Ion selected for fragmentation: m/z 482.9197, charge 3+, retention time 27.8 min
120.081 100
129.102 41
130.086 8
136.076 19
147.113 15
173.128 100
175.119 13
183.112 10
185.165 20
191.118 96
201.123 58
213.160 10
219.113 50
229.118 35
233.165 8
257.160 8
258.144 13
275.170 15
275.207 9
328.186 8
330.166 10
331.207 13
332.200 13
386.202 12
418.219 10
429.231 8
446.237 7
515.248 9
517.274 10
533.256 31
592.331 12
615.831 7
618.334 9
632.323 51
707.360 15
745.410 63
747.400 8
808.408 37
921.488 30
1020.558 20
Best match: KTELLTDEADGVR, 90%
Monoisotopic mass: 1445.7362 Da
Explained intensity: 5%
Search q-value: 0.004
Protein: Protein STRICTOSIDINE SYNTHASE-LIKE 4 (SSL4, Q9SD07)
Residues: 144-156
Protein's organism: Arabidopsis thaliana
Precursor neutral mass: 1445.737 Da
Stretches of unproven order: K1-E8, G11-V12
Assigned peaks: 175.119 -> y1, 257.160 -> y2-17, 331.207 -> y3, 446.237 -> y4, 517.274 -> y5
Another precursor seems to contribute: TVEVVLTDTSEKK (3+), giving 147.113 -> y1, 201.123 -> b2, 275.207 -> y2, 330.166 -> b3, 592.331 -> y5, 707.360 -> y6, 808.408 -> y7, 921.488 -> y8, 1020.558 -> y9

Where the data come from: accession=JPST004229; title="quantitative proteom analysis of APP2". The sample was sourced from Arabidopsis thaliana. Peptides were generated by digestion with trypsin. The instrument in this experiment was Orbitrap Exploris 480; ions were fragmented by HCD.